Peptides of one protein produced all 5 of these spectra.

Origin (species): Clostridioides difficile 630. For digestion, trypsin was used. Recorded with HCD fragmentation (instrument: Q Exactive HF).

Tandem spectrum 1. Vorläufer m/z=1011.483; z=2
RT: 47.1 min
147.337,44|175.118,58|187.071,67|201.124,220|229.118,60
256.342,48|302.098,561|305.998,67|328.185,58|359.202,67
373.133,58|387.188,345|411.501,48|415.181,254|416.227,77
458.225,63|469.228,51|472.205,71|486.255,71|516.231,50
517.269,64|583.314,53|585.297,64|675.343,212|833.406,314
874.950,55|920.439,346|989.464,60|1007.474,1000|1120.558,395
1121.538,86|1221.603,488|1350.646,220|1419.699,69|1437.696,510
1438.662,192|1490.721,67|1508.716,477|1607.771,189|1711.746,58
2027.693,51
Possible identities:
#1 GEDIVASETISSGTGTTGPSR (99%)
Ions assigned:
175.12 y1
187.07 b2
201.12 int(IS)
229.12 int(DI)
302.10 b3
328.19 int(DIV)
359.20 y3
387.19 a4
415.18 b4
416.23 y4
517.27 y5
675.34 y7
833.41 y9
920.44 y10
989.46 y11-H2O
1007.47 y11
1120.56 y12
1221.60 y13
1350.65 y14
1508.72 y16
1607.77 y17

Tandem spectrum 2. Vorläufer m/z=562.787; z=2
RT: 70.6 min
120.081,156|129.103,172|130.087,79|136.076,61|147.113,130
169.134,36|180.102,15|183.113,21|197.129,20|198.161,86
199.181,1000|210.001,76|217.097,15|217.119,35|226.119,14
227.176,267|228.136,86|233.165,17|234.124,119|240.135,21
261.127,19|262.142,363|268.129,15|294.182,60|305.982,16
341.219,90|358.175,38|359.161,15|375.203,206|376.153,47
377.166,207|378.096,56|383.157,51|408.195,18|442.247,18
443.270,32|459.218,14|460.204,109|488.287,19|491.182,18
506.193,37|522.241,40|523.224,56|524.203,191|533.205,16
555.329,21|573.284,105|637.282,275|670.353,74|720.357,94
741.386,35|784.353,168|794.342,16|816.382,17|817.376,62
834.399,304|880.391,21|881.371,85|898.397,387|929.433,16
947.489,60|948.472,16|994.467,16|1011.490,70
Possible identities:
#1 LLNFLM(+15.99)N(+0.98)DK (99%)
Ions assigned:
120.08 imm F
129.10 y1-H2O
130.09 y1-NH3
147.11 y1
199.18 a2
227.18 b2
228.14 int(LN)
261.13 int(LM(+15.99))
262.14 y2
341.22 b3
359.16 y3-H2O
375.20 int(LNF)
376.15 int(LM(+15.99)N(+0.98))
377.17 y3
378.10 int(M(+15.99)N(+0.98)D)
408.20 int(FLM(+15.99))
460.20 y4-CH4SO
488.29 b4
491.18 int(LM(+15.99)N(+0.98)D)
506.19 y4-H2O
522.24 int(NFLM(+15.99))
523.22 int(FLM(+15.99)N(+0.98))
524.20 y4
637.28 y5
720.36 y6-CH4SO
784.35 y6
834.40 y7-CH4SO
880.39 y7-H2O
881.37 y7-NH3
898.40 y7
947.49 y8-CH4SO
1011.49 y8

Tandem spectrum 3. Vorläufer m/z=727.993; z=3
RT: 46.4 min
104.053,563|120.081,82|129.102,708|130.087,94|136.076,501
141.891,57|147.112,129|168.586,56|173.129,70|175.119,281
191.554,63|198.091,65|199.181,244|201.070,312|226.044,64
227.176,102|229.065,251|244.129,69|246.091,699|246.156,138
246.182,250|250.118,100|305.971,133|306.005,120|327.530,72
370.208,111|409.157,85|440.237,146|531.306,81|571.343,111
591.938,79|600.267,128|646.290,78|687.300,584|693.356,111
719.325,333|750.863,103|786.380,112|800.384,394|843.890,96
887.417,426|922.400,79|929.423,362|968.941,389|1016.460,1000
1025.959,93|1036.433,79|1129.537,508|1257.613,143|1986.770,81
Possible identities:
#1 MNYSDADKQISELSC(+57.02)H(+57.02)AR (90%)
Ions assigned:
104.05 imm M
136.08 imm Y
175.12 y1
229.07 b2-NH3
244.13 int(DK)
246.09 b2
246.16 y2
409.16 b3
440.24 y3
600.27 y4
687.30 y5
693.36 y11²⁺
750.86 y12²⁺
786.38 y13²⁺
800.38 y6
843.89 y14²⁺
887.42 y15²⁺
929.42 y7
968.94 y16²⁺
1016.46 y8
1025.96 y17²⁺
1129.54 y9
1257.61 y10

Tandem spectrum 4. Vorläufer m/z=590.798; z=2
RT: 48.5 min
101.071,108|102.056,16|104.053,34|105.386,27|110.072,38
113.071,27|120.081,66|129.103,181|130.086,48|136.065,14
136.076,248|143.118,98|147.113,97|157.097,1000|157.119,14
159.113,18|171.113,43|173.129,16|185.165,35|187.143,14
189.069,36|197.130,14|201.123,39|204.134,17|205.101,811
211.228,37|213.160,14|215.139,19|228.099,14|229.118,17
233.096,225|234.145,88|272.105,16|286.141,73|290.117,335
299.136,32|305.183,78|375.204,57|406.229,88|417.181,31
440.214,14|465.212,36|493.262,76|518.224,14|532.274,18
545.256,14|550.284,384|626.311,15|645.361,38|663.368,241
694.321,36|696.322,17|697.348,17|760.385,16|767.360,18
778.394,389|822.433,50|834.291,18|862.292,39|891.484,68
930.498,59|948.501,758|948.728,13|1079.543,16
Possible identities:
#1 TMGLDIGSTASK (99%)
Ions assigned:
104.05 imm M
129.10 y1-H2O
130.09 y1-NH3
143.12 int(GL-CO)
147.11 y1
171.11 int(GL)
189.07 int(MG)
201.12 int(LD-CO)
205.10 a2
229.12 int(LD)
233.10 b2
234.15 y2
272.11 b3-H2O
286.14 int(GLD)
290.12 b3
305.18 y3
406.23 y4
417.18 int(MGLD)
493.26 y5
518.22 b5
532.27 y6-H2O
550.28 y6
645.36 y7-H2O
663.37 y7
760.39 y8-H2O
778.39 y8
891.48 y9
930.50 y10-H2O
948.50 y10
1079.54 y11

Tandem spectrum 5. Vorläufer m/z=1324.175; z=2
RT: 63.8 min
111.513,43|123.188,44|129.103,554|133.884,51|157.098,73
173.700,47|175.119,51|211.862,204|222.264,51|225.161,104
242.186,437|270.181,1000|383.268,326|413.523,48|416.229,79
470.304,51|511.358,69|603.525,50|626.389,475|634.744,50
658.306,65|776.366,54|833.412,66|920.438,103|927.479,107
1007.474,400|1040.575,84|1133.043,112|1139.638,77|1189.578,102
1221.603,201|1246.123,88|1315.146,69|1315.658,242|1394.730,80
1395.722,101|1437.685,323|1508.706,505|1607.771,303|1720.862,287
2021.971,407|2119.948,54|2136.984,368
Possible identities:
#1 GVILKN(+0.98)GEDIVASETISSGTGTTGPSR (99%)
Ions assigned:
129.10 a2
157.10 b2
175.12 y1
242.19 a3
270.18 b3
383.27 b4
416.23 y4
511.36 b5
626.39 b6
658.31 y7-NH3
833.41 y9
920.44 y10
927.48 b9
1007.47 y11
1040.58 b10
1133.04 y23²⁺
1139.64 b11
1189.58 y24²⁺
1221.60 y13
1246.12 y25²⁺
1315.15 prec-H2O²⁺
1315.66 prec-NH3²⁺
1437.69 y15
1508.71 y16
1607.77 y17
1720.86 y18
2021.97 y21
2119.95 y22-NH3
2136.98 y22

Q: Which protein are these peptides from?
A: 2-hydroxyisocaproyl-CoA dehydratase activator (hadI, Q5U925).

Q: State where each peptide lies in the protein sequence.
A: TMGLDIGSTASK (3-14), GVILKNGEDIVASETISSGTGTTGPSR (15-41), GEDIVASETISSGTGTTGPSR (21-41), MNYSDADKQISELSCHAR (68-85), LLNFLMNDK (116-124).

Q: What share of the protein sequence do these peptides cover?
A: Covered residues: 66/266 (25%).